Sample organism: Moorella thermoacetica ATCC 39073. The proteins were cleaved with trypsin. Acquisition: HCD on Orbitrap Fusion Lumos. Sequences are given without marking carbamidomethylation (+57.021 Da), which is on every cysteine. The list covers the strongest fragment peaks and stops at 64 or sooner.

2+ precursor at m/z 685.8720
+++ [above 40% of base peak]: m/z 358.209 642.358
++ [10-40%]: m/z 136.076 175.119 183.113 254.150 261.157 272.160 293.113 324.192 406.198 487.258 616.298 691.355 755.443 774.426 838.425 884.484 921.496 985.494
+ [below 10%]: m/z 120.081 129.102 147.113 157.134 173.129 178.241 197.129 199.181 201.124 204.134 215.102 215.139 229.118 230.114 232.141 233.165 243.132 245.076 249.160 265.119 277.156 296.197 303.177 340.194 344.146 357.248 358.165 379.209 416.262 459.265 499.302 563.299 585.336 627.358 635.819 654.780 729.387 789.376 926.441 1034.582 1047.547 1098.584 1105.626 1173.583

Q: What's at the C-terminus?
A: K, lysine.

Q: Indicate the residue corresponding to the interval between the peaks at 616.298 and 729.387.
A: The peaks are 113.089 apart, matching leucine or isoleucine (L/I) with residue mass 113.084.

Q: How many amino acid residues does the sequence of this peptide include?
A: Length: 14 residues.

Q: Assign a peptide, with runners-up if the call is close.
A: (pyro)-QVIYEIGGGIPGGK
ID confidence: 0.99
Lower-ranked matches: nothing close

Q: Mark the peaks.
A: 129.10 -> y(1)-H2O, 136.08 -> imm Y, 147.11 -> y(1), 183.11 -> a(2), 204.13 -> y(2), 215.14 -> int EI-CO, 243.13 -> int EI, 249.16 -> int IY-CO, 261.16 -> y(3), 265.12 -> int YE-CO, 277.16 -> int IY, 293.11 -> int YE, 296.20 -> a(3), 324.19 -> b(3), 358.21 -> y(4), 406.20 -> int IYE, 487.26 -> b(4), 585.34 -> y(7), 616.30 -> b(5), 642.36 -> y(8), 729.39 -> b(6), 755.44 -> y(9), 884.48 -> y(10), 1047.55 -> y(11)

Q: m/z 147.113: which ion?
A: m/z 147.113 = y(1); the last residue (K), charge 1+.

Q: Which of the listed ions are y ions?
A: y1, y2, y3, y4, y7, y8, y9, y10 and y11.